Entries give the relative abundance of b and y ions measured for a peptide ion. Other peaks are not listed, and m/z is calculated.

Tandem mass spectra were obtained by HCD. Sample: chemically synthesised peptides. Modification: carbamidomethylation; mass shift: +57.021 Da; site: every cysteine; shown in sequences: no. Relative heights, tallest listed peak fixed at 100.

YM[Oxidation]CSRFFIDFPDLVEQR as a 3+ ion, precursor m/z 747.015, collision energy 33
- 856.452 100 "y7"
- 644.373 61 "y5"
- 759.400 47 "y6"
- 428.730 31 "y7²⁺"
- 303.178 31 "y2"
- 1236.518 27 "b9"
- 531.289 27 "y4"
- 1003.521 20 "y8"
- 432.220 19 "y3"
- 1118.548 16 "y9"
- 618.762 13 "b9²⁺"
- 964.970 13 "y15²⁺"
- 175.119 13 "y1"
- 1008.407 12 "b7"
- 311.106 11 "b2"
- 861.338 9 "b6"
- 504.707 8 "b7²⁺"
- 1383.586 6 "b10"
- 431.173 6 "b6²⁺"
- 714.270 5 "b5"
- 357.639 5 "b5²⁺"
- 1231.632 4 "y10"
- 502.264 4 "y8²⁺"
- 1121.491 3 "b8"
- 884.954 3 "y14²⁺"
- 1038.488 2 "y16²⁺"
- 471.137 2 "b3"
- 561.249 2 "b8²⁺"
- 1378.700 1 "y11"
- 798.336 1 "b12²⁺"
- 1525.769 1 "y12"

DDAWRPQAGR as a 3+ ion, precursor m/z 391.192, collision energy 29
- 471.257 100 "y8²⁺"
- 435.738 89 "y7²⁺"
- 528.289 39 "y5"
- 342.699 32 "y6²⁺"
- 231.061 26 "b2"
- 528.770 14 "y9²⁺"
- 175.119 11 "y1"
- 264.648 8 "y5²⁺"
- 303.178 5 "y3"
- 431.236 4 "y4"
- 232.140 3 "y2"
- 302.098 2 "b3"

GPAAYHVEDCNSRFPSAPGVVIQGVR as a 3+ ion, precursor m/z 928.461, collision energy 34
- 1163.058 100 "b22²⁺"
- 1044.518 90 "y19²⁺"
- 1094.052 79 "y20²⁺"
- 1162.582 76 "y21²⁺"
- 922.483 73 "y17²⁺"
- 226.119 68 "b3"
- 155.081 47 "b2"
- 175.119 47 "y1"
- 924.562 42 "y9"
- 597.278 39 "b6"
- 297.156 39 "b4"
- 1179.684 36 "y12"
- 979.997 35 "y18²⁺"
- 1244.114 28 "y22²⁺"
- 696.346 23 "b7"
- 1279.632 15 "y23²⁺"
- 671.420 12 "y6"
- 1326.753 11 "y13"
- 1315.151 11 "y24²⁺"
- 1106.516 11 "b21²⁺"
- 842.468 11 "y16²⁺"
- 331.209 9 "y3"
- 460.219 7 "b5"

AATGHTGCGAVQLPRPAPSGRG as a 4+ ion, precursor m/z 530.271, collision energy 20
- 659.334 100 "y20³⁺"
- 568.320 36 "y11²⁺"
- 617.854 19 "y12²⁺"
- 683.013 19 "y21³⁺"
- 447.749 17 "y9²⁺"
- 143.081 14 "b2"
- 504.291 10 "y10²⁺"
- 681.884 8 "y14²⁺"
- 625.652 8 "y19³⁺"
- 884.368 7 "b10"
- 492.222 6 "b11²⁺"
- 442.688 6 "b10²⁺"
- 556.251 5 "b12²⁺"
- 412.239 4 "y12³⁺"
- 606.644 4 "y18³⁺"
- 407.169 3 "b9²⁺"
- 379.216 3 "y11³⁺"
- 612.793 2 "b13²⁺"
- 813.331 2 "b9"
- 629.648 2 "b20³⁺"
- 378.658 2 "b8²⁺"
- 641.337 2 "y7"
- 840.934 2 "y17²⁺"
- 244.129 2 "b3"

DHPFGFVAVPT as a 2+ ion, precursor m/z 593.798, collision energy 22
- 217.118 100 "y2"
- 970.478 65 "b9"
- 871.410 12 "b8"
- 436.208 5 "b8²⁺"
- 800.373 3 "b7"
- 485.743 2 "b9²⁺"
- 316.187 2 "y3"
- 701.304 1 "b6"
- 400.690 1 "b7²⁺"
- 534.269 1 "b10²⁺"
- 253.093 1 "b2"
- 554.236 1 "b5"
- 497.214 1 "b4"
- 690.382 1 "y7"
- 387.224 1 "y4"
- 934.503 1 "y9"
- 350.146 1 "b3"
- 120.066 1 "y1"